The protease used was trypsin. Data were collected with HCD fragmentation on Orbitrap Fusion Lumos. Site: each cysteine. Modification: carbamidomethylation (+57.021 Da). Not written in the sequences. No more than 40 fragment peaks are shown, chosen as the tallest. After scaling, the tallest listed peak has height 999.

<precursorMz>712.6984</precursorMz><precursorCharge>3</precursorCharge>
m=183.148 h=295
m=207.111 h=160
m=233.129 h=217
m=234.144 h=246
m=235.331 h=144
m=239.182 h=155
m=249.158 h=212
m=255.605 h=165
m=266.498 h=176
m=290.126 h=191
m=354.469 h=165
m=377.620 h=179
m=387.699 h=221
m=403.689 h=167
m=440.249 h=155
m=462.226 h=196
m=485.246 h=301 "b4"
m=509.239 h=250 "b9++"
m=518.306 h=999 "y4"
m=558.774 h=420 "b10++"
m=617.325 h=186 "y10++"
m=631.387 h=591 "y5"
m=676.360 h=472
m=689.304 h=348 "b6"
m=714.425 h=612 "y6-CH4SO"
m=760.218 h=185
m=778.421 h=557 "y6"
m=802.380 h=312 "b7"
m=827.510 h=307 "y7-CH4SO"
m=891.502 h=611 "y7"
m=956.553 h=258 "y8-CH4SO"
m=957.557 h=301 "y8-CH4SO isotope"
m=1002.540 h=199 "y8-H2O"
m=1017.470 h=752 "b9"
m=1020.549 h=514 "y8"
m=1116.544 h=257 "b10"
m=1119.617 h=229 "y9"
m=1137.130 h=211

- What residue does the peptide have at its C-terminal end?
  Arginine (R).

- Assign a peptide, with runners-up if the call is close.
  {"VRNDM(ox)GLTNVEIM(ox)IPFVR": "almost certain, 99%"}

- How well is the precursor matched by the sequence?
  Theoretical m/z = 712.7029, thus error = -6.2 ppm.